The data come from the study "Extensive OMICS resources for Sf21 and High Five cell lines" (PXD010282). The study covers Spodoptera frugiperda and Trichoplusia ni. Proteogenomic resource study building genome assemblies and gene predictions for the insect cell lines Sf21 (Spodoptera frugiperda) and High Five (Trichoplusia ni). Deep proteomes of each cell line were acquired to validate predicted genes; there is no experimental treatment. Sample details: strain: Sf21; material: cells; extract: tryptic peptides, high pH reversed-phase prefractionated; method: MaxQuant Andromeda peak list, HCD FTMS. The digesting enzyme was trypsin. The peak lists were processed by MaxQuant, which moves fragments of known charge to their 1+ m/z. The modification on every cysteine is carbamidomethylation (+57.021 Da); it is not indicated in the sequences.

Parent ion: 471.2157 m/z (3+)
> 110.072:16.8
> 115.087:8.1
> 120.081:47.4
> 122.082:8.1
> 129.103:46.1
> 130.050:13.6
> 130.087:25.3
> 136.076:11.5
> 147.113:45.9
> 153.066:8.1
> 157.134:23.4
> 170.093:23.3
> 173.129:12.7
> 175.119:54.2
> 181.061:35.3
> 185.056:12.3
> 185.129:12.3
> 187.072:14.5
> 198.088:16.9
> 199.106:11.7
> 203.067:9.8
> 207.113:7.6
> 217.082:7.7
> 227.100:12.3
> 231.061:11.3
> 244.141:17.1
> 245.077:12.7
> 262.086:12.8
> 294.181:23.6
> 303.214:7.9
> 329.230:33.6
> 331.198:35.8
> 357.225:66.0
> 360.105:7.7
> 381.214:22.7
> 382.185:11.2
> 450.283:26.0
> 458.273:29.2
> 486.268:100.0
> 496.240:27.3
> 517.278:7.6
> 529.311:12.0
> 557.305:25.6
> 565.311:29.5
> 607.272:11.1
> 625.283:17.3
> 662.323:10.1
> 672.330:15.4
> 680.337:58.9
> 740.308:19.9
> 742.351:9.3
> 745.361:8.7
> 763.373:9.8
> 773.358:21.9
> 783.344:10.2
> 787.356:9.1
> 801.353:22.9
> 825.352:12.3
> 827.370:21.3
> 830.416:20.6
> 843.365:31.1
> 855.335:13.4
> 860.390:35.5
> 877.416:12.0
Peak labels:
  147.113 y1 +K
  294.181 y2 +F
  381.214 y3 +S
  496.240 y4 +D
  625.283 y5 +E
  740.308 y6 +D
  855.335 y7 +D
  244.141 b2 +RS
  357.225 b3 +L
  486.268 b4 +E
  557.305 b5 +A
  672.330 b6 +D
  787.356 b7 +D
  129.103 y1-H2O
  130.087 y1-NH3
  607.272 y5-H2O
  329.230 a3
  458.273 a4
  529.311 a5
  360.105 internal-DDE
  120.081 immonium F
Suggested sequence: RSLEADDEDSFK [99%]
Monoisotopic mass: 1410.6263 Da
Precursor mass error: -0.7 ppm
Explained intensity: 45%
Bond coverage: 10 of 11
Observed mass: 1410.625 Da